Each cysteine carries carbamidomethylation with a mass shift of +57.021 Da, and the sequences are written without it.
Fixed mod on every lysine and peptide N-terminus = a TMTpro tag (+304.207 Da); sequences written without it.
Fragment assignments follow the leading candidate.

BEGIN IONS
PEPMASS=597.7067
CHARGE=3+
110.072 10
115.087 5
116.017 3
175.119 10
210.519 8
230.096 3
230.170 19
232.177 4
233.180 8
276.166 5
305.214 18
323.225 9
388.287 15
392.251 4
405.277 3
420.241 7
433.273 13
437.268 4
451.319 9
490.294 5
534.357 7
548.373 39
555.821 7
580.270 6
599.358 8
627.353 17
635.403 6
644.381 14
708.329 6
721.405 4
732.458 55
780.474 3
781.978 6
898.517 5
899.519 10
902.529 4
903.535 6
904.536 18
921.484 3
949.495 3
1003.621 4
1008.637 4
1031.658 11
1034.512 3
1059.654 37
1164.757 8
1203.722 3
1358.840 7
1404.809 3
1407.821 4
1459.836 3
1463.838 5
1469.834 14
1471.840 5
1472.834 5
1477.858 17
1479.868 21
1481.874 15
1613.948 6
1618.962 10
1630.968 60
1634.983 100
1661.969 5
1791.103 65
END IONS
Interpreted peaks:
451.32,y1 +K
548.37,y2 +P
635.40,y3 +S
732.46,y4 +P
1164.76,y5 +K
1358.84,y7 +GH
433.27,b1 +Q
490.29,b2 +G
627.35,b3 +H
1059.65,b4 +K
405.28,a1
599.36,a3
1031.66,a4
1791.10,prec
110.07,immonium H
305.21,tag ion
Potential peptides:
1) QGHKPSPK (prob. 0.99)
PTMs: only the fixed ones | Chemical formula: C62[13C]21H138N16[15N]6O20 | Monoisotopic mass: 1790.0984 Da | Precursor mass error: -0.1 ppm | Matched intensity: 39% | Bond coverage: 7 of 7 | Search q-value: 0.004 | From protein: Sorbin and SH3 domain-containing protein 2 isoform X1 (SORBS2, A0A9F5MUI1) | Protein positions: 175-182 | Neutral mass: 1790.098 Da | Cleavage: one end was not made by the enzyme

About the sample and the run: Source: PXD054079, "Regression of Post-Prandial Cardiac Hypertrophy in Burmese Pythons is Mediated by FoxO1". Origin (species): Python bivittatus. Conditions of this sample: material: heart ventricle tissue; mixed: pooled feeding timepoints (TMT multiplex). Proteolysis was carried out with trypsin. MS/MS acquired on Q Exactive HF-X. Multiply charged fragments may be listed at their singly charged m/z, since the data were charge-deconvoluted.